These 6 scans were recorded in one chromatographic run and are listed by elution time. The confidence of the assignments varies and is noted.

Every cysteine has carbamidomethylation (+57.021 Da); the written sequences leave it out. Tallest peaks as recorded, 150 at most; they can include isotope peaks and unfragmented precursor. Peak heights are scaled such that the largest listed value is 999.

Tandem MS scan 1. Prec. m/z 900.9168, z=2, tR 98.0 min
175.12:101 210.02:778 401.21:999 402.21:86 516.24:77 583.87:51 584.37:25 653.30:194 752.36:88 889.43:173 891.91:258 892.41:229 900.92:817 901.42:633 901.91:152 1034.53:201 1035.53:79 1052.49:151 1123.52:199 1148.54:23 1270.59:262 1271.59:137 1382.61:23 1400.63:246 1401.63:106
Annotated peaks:
175.12: y(1)
401.21: y(3)
516.24: y(4)
653.30: y(5)
752.36: y(6)
889.43: y(7)
1052.49: y(8)
1123.52: y(9)
1270.59: y(10)
1148.54: b(11)
1400.63: b(13)
1382.61: b(13)-H2O
891.91: prec-H2O²⁺
900.92: prec²⁺
402.21: y(3)+i
892.41: prec-H2O²⁺+i
901.42: prec²⁺+i
901.91: prec²⁺+2i
1271.59: y(10)+i
1401.63: b(13)+i
Sequence: ESGASVFAYHVHDPER
Match confidence: fairly high, 90%
Other possibilities: TDGASVFAYHVHDPER [very low, 10%]
Another sequence also explains some of the peaks.
Calculated monoisotopic mass: 1799.8227 Da
Precursor error: -2.0 ppm
Order taken from the database: E1-V6, P14-E15

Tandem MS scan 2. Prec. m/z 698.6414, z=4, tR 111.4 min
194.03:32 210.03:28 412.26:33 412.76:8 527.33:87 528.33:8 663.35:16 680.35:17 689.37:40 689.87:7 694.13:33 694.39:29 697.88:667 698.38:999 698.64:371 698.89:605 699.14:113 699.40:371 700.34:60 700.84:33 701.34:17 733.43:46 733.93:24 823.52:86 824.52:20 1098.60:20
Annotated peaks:
527.33: y(5)
823.52: y(8)
412.26: y(8)²⁺
733.43: y(15)²⁺
663.35: b(12)²⁺
694.13: prec-NH3⁴⁺
412.76: y(8)²⁺+i
528.33: y(5)+i
733.93: y(15)²⁺+i
824.52: y(8)+i
Sequence: RGEKLDGVVSFHGALATQTPAKPGVVR selected as M+1
Match confidence: low, 60%

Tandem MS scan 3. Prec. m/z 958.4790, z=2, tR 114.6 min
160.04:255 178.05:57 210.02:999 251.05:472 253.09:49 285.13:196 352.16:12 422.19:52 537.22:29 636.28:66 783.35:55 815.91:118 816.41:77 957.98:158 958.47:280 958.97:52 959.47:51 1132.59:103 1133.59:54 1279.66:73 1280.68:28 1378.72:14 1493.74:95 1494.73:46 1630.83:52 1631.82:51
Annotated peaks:
1132.59: y(9)
1279.66: y(10)
1378.72: y(11)
1493.74: y(12)
815.91: y(13)²⁺
285.13: b(2)
422.19: b(3)
537.22: b(4)
636.28: b(5)
783.35: b(6)
957.98: prec²⁺
352.16: internal-HDV
816.41: y(13)²⁺+i
958.47: prec²⁺+i
958.97: prec²⁺+2i
959.47: prec²⁺+3i
1133.59: y(9)+i
Sequence: FHHDVFPDQQELFKK selected as M+1
Match confidence: fairly high, 90%
Calculated monoisotopic mass: 1913.9424 Da
Order taken from the database: F1-H2, P7-K15

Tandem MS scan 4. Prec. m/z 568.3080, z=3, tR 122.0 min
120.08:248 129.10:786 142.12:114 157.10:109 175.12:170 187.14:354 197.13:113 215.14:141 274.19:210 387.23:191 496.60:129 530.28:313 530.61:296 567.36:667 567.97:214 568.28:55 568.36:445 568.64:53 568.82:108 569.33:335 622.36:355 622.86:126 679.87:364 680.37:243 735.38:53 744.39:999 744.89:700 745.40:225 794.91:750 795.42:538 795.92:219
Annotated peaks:
175.12: y(1)
274.19: y(2)
387.23: y(6)²⁺
622.36: y(10)²⁺
679.87: y(11)²⁺
744.39: y(12)²⁺
496.60: y(12)³⁺
794.91: y(13)²⁺
530.28: y(13)³⁺
215.14: b(2)
735.38: y(12)-H2O²⁺
197.13: b(2)-H2O
187.14: a(2)
567.97: prec³⁺
530.61: y(13)³⁺+i
622.86: y(10)²⁺+i
680.37: y(11)²⁺+i
744.89: y(12)²⁺+i
745.40: y(12)²⁺+2i
795.42: y(13)²⁺+i
795.92: y(13)²⁺+2i
Sequence: LTEDNIKDTLREVR selected as M+1
Match confidence: high, 99%
Calculated monoisotopic mass: 1700.9057 Da
Order taken from the database: N5-D8, T9-E12

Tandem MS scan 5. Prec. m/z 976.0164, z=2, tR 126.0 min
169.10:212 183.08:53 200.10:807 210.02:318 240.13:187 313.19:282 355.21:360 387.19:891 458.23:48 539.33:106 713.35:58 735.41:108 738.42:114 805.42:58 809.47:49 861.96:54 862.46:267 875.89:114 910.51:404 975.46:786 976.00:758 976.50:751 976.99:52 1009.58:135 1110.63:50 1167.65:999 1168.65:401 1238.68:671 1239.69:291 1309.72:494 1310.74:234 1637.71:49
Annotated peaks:
355.21: y(3)
539.33: y(5)
738.42: y(7)
809.47: y(8)
910.51: y(9)
1009.58: y(10)
1110.63: y(11)
1167.65: y(12)
1238.68: y(13)
1309.72: y(14)
805.42: y(17)²⁺
861.96: y(18)²⁺
713.35: b(7)
200.10: internal-QA
313.19: internal-QAL
1168.65: y(12)+i
1239.69: y(13)+i
Sequence: LDLN(deam)GQAAGTVTAAQALHAK
Match confidence: fairly high, 85%
Other possibilities: LDLNGQ(deam)AAGTVTAAQALHAK [very low, 10%]
Too few site-determining ions to place the modification firmly.
Calculated monoisotopic mass: 1950.0171 Da
Precursor error: +0.6 ppm
Order taken from the database: L1-D2, N4-Q6, A14-Q15, A16-L17, H18-K20

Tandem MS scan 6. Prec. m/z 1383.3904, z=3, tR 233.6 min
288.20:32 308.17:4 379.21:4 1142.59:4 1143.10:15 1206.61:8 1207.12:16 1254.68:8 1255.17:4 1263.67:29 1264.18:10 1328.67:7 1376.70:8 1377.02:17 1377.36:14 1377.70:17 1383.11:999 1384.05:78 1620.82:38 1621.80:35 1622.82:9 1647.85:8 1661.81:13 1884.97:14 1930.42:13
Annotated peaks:
1620.82: y(15)
308.17: b(3)
379.21: b(4)
1143.10: b(23)²⁺
1207.12: b(24)²⁺
1263.67: b(25)²⁺
1254.68: b(25)-H2O²⁺
1376.70: prec-H2O³⁺
1264.18: b(25)²⁺+i
Sequence: VAHAGGPLGAYSEVHTLPEAN(deam)LVKLPDTISFEQAAAVMLK selected as M+2
Match confidence: low, 50%
Other possibilities: VAHAGGPLGAYSEVHTLPEANLVKLPDTISFEQAAAVMLK selected as M+3 [very low, 10%]
The 1 Da shift has two readings: isotope or deamidation.

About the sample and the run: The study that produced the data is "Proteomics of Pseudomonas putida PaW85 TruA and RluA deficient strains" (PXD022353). The sample was sourced from Pseudomonas putida KT2440. Cells grown in M9 glucose + casamino acids to mid-log (OD580 ~1.0); whole-cell proteome trypsin digested; label-free LC-MS/MS on Agilent 1200 nanoLC with LTQ Orbitrap XL; MaxQuant/Perseus quantification. Conditions of this sample: strain: PaW85 (KT2440 isogenic); material: whole cells; genotype: rluA deletion; medium: M9 glucose + casamino acids; time: mid-log phase. The peptides result from digestion with trypsin. MS used: LTQ Orbitrap XL.